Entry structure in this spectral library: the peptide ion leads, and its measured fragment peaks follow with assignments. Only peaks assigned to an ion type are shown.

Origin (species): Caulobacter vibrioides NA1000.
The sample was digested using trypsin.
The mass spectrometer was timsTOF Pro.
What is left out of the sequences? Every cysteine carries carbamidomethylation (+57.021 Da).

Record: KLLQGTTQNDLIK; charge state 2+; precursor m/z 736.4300
(337.256,1) b3-H2O
(338.237,2) b3-NH3
(355.277,2) b3
(373.283,3) y3
(492.773,1) b9++
(540.352,2) b5
(541.288,1) b10-H2O++
(584.349,2) y5-H2O
(602.343,3) y5
(615.846,2) y11++
(624.368,1) b6-NH3
(831.461,3) y7
(989.524,3) y9
(1099.573,10) b10
(1212.658,1) b11
(1230.687,2) y11
(1471.849,100) p
Probability: 99%

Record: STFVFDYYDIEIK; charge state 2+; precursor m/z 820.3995
(219.148,6) internal-FV-CO
(247.144,7) internal-FV
(260.196,4) y2
(318.144,100) b3-H2O
(336.155,41) b3
(371.229,9) y3-H2O
(389.240,13) y3
(407.228,17) a4
(417.212,9) b4-H2O
(435.223,30) b4
(442.159,8) internal-DYY
(502.322,19) y4
(521.223,4) internal-YDIE
(554.297,5) a5
(557.188,8) internal-DYYD
(564.283,4) b5-H2O
(582.292,8) b5
(617.347,16) y5
(697.322,8) b6
(780.414,31) y6
(943.476,26) y7
(1058.504,56) y8
(1205.577,37) y9
(1206.574,51) y9 M+1
(1304.647,23) y10
(1451.709,9) y11
Probability: 99%

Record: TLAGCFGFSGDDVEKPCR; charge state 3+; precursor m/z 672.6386
(432.202,27) y3
(538.247,12) y9++
(560.303,19) y4
(683.804,20) y12++
(689.341,18) y5
(1309.583,19) y11
(1366.601,37) y12
(1513.677,35) y13
(1673.698,18) y14
(1712.699,19) y15-H2O
(1801.766,100) y16
Probability: 99%

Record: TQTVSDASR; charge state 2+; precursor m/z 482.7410
(230.115,4) b2
(262.148,4) y2
(302.134,3) internal-VSD
(313.147,6) b3-H2O
(331.162,4) b3
(333.186,14) y3
(359.186,4) y7-H2O++
(412.226,4) b4-H2O
(448.208,19) y4
(473.739,3) p-H2O++
(517.238,3) y5-H2O
(518.210,3) y5-NH3
(535.248,43) y5
(634.315,40) y6
(717.347,5) y7-H2O
(718.336,4) y7-NH3
(735.362,100) y7
(845.406,8) y8-H2O
Probability: 99%